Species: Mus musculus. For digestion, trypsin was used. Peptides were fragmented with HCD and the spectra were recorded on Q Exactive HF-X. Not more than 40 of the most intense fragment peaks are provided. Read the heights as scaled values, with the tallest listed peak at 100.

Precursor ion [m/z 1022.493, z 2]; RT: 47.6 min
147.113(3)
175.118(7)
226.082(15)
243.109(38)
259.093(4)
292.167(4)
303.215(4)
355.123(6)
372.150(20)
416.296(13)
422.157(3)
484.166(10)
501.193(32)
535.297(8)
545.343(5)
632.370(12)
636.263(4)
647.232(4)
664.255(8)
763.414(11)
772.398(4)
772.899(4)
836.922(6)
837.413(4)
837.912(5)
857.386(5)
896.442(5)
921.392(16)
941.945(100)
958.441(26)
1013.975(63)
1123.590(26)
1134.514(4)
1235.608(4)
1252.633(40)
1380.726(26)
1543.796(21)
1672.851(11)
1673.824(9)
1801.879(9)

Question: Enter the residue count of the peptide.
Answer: The peptide has 16 residues.

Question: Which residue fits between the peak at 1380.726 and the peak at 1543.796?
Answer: gap=163.070; residue=tyrosine (Y); residue mass=163.063

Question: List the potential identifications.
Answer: NQEEYKEVNFMSELRK
Reliability: very strong, 99%
Lower-ranked matches: none

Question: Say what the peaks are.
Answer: {"1013.975": "parent-NH3²⁺", "1252.633": "y10", "243.109": "b2", "501.193": "b4", "1380.726": "y11", "1123.590": "y9", "1543.796": "y12", "372.150": "b3", "921.392": "b7", "226.082": "b2-NH3", "416.296": "y3", "632.370": "y5", "763.414": "y6", "1672.851": "y13", "484.166": "b4-NH3", "1801.879": "y14", "664.255": "b5", "355.123": "b3-NH3", "836.922": "y13²⁺", "545.343": "y4", "772.899": "y12²⁺ M+1", "259.093": "int(EE)", "1134.514": "b9", "292.167": "int(YK)", "303.215": "y2", "647.232": "b5-NH3", "772.398": "y12²⁺", "636.263": "a5", "1235.608": "y10-NH3", "422.157": "int(EEY)", "147.113": "y1"}

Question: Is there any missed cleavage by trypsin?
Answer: Total missed: 2 (after K6 and R15).